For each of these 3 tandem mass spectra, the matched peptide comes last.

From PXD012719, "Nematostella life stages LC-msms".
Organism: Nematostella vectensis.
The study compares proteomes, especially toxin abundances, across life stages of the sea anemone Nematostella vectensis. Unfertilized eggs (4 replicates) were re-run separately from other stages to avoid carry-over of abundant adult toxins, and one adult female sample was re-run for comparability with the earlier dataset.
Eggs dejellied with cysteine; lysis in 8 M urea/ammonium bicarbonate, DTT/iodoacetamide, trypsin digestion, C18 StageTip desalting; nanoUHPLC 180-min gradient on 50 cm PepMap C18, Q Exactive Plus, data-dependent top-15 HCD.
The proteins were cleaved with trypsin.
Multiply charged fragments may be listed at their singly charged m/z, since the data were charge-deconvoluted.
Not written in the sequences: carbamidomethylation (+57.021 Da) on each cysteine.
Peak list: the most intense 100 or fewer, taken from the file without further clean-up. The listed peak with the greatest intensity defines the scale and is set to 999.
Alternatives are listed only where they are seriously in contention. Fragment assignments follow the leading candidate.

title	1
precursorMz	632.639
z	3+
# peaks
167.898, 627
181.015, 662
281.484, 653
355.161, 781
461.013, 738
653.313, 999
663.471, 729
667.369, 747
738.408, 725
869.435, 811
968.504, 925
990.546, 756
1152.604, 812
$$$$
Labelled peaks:
- y5, 667.369
- y6, 738.408
- y7, 869.435
- y8, 968.504
- y11-NH3 2+, 653.313
- int. PEQ, 355.161
Plausible peptides:
  (pyro)-QEVFSPEQVMAMLFTR (prob. 0.90)
Matched intensity: 50%; Bonds covered: 4 of 15; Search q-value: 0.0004; Taxon: Nematostella vectensis; Neutral mass: 1894.895 Da

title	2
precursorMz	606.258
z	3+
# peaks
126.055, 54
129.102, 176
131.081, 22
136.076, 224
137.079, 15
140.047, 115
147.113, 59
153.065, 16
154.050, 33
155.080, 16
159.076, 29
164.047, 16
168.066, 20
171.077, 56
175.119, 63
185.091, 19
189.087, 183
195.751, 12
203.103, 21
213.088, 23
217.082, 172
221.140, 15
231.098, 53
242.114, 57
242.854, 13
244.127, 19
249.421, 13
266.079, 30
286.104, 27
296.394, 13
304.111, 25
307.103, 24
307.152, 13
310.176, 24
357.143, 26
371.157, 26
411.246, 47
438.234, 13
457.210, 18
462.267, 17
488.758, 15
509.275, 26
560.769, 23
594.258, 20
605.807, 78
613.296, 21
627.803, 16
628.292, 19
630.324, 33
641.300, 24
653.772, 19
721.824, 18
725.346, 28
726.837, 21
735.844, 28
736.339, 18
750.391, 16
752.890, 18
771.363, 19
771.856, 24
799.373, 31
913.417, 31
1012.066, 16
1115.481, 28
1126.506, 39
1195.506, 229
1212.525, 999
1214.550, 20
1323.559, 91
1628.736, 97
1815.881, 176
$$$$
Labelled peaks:
- y1, 175.119
- y3, 411.246
- y5, 641.300
- y7, 799.373
- y8, 913.417
- y8 2+, 457.210
- y10, 1115.481
- y11, 1212.525
- y13 2+, 721.824
- b2, 217.082
- b3, 304.111
- y11-NH3, 1195.506
- y12-H2O, 1323.559
- b3-H2O, 286.104
- b4-H2O, 357.143
- a2, 189.087
- int. SA-CO, 131.081
- int. SA, 159.076
- int. PS, 185.091
- int. TE-CO, 203.103
- int. TE-H2O, 213.088
- int. TE, 231.098
Plausible peptides:
  SESATEPSDNGTDDHVR (prob. 0.99)
Matched intensity: 54%; Bonds covered: 10 of 16; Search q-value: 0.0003; Taxon: Nematostella vectensis; Neutral mass: 1815.752 Da

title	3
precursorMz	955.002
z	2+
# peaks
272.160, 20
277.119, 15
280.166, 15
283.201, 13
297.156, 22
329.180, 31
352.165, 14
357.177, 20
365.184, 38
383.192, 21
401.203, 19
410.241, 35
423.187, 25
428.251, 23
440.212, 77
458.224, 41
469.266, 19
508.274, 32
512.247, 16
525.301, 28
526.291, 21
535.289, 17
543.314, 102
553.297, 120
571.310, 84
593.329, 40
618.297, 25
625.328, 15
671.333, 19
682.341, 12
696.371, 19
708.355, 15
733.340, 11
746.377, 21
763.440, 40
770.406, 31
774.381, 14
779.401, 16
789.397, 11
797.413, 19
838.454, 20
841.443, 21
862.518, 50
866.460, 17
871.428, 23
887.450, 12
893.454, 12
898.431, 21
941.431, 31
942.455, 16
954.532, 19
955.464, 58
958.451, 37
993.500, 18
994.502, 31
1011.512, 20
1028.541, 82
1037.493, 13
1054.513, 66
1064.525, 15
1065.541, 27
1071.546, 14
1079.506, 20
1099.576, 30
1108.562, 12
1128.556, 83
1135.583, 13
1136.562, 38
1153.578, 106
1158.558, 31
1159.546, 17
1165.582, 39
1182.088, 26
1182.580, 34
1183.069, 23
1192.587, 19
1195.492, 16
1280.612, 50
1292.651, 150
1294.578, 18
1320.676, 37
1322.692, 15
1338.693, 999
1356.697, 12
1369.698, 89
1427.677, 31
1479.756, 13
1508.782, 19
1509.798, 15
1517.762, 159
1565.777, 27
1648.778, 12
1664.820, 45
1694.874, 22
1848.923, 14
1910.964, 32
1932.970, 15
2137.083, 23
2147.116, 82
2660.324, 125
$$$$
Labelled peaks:
- y5, 593.329
- y6, 708.355
- y7, 871.428
- y8, 958.451
- y9, 1071.546
- y10, 1128.556
- y12, 1338.693
- y14, 1508.782
- y16, 1694.874
- b3, 272.160
- b4, 401.203
- b5, 458.224
- b6, 571.310
- y8-NH3, 941.431
- y9-NH3, 1054.513
- y12-H2O, 1320.676
- b4-H2O, 383.192
- b5-H2O, 440.212
- b6-H2O, 553.297
- b8-H2O, 763.440
- a6, 543.314
- int. FE, 277.119
- int. LGEG, 357.177
- y14 13C, 1509.798
Plausible peptides:
  TLGEGIPLGLSYDGFELK (prob. 0.99)
Matched intensity: 45%; Bonds covered: 11 of 17; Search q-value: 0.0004; Taxon: Nematostella vectensis; Neutral mass: 1907.989 Da